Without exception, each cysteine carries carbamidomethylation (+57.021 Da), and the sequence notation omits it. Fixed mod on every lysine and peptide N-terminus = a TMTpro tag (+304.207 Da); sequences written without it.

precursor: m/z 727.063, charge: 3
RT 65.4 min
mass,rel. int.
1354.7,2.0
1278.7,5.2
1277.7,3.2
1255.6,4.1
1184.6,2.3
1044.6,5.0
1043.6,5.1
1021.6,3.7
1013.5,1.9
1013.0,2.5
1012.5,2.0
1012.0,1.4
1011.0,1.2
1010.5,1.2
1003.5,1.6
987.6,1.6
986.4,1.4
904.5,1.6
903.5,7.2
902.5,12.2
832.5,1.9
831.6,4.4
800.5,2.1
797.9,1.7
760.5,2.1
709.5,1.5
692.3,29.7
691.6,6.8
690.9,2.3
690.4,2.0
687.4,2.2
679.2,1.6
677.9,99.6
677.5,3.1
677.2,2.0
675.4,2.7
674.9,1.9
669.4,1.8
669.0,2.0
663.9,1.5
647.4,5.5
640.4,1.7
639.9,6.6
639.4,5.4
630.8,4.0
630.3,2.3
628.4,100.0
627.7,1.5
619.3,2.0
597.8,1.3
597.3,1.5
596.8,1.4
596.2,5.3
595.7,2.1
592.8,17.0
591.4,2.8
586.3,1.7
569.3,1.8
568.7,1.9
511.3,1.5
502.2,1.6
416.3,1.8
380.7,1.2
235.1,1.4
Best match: DGGLLAAPHGGELTGPASVR
Probability correct: 90%
Modifications: only the fixed ones
Chemical formula: C88[13C]7H156N26[15N]2O30
Theoretical neutral mass: 2178.1718 Da
Protein: Adenosine deaminase (KY5_4776c, A0A291QE90)
Location: 192-211
Order not shown by the fragments: D1-L4, P8-H9, G10-E12, T14-R20
Ion assignments: 687.4 [y(7)]; 800.5 [y(8)]; 1043.6 [y(11)]; 1277.7 [y(13)]; 639.4 [y(13)²⁺]; 647.4 [b(4)]; 760.5 [b(5)]; 831.6 [b(6)]; 902.5 [b(7)]; 690.4 [b(12)²⁺]; 832.5 [b(6)+i]; 903.5 [b(7)+i]

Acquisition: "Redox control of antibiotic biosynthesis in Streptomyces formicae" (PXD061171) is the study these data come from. Derived from Streptomyces formicae. The proteins were cleaved with trypsin. Instrument = Orbitrap Eclipse; fragmentation = CID. The fragment scans are low resolution (about ±0.5 m/z).